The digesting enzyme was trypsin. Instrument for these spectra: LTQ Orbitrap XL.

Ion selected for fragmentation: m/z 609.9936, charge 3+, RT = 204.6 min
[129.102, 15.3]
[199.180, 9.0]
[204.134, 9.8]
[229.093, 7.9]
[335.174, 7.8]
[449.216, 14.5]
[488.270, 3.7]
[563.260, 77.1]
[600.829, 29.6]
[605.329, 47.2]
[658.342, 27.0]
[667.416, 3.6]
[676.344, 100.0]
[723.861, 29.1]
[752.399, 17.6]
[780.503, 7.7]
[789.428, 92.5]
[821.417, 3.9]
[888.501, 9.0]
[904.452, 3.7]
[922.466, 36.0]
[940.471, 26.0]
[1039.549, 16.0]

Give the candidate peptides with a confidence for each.
KFDTLFSTVLINNMGK (confidence 99%)

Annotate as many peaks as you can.
129.102  y1-H2O+
204.134  y2+
229.093  internal NN
335.174  y3+
449.216  y4+
563.260  y5+
605.329  b5+
676.344  y6+
752.399  b6+
789.428  y7+
821.417  b7-H2O+
888.501  y8+
922.466  b8-H2O+
940.471  b8+
1039.549  b9+

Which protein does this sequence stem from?
Protein OrfX2/OrfX3/P47 domain-containing protein (PP_2006, Q88LC9), residues 223 to 238.

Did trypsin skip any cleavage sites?
1 (after K1).